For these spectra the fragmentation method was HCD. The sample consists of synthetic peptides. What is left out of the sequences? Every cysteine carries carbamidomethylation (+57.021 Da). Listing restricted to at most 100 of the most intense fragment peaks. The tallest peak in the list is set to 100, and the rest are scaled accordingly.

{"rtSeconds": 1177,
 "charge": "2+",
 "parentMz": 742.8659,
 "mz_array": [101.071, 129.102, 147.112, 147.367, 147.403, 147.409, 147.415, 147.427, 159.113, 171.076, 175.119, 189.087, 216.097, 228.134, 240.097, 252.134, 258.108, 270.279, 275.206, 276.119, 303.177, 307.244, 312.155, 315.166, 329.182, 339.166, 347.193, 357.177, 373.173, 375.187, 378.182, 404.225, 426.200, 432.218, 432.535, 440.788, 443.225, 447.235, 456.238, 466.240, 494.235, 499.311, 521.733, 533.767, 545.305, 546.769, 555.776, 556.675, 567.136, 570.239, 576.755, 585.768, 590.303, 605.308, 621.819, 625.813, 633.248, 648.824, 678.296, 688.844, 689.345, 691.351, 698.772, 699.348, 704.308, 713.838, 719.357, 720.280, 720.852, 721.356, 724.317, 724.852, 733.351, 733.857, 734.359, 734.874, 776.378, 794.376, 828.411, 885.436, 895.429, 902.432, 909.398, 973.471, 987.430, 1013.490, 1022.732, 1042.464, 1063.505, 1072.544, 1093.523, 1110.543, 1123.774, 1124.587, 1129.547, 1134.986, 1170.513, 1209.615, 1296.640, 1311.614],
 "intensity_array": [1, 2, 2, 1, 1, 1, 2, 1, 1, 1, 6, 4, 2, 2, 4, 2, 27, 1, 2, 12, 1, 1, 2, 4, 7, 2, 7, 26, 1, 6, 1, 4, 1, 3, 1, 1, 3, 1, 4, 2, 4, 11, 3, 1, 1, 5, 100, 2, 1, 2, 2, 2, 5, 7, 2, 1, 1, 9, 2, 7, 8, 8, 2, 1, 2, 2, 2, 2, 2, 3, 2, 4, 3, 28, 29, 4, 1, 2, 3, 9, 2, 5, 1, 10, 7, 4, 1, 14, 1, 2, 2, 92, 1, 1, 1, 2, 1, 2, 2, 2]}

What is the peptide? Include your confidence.
STSVPQGHTWTQR - confident

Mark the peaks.
immonium Q	101.07
b2-H2O	171.08
y1	175.12
b2	189.09
b3-H2O	258.11
b3	276.12
y2	303.18
a4	347.19
b4-H2O	357.18
b4	375.19
y3	404.23
y9-H2O²⁺	546.77
y9²⁺	555.78
y4	590.30
y10²⁺	605.31
y11²⁺	648.82
y5	691.35
y12²⁺	699.35
precursor-H2O²⁺	733.86
precursor-NH3²⁺	734.36
b8	794.38
y6	828.41
y7	885.44
b9	895.43
y8	1013.49
y9-NH3	1093.52
y9	1110.54
y10	1209.62
y11	1296.64

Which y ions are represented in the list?
y1, y2, y3, y4, y5, y6, y7, y8, y9, y10, y11 and y12.

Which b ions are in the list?
b2, b3, b4, b8 and b9.

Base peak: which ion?
Peak at m/z 555.776, assigned y9²⁺: the last 9 residues (PQGHTWTQR), charge 2+.

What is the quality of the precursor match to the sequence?
Theoretical m/z 742.8657; mass error +0.3 ppm.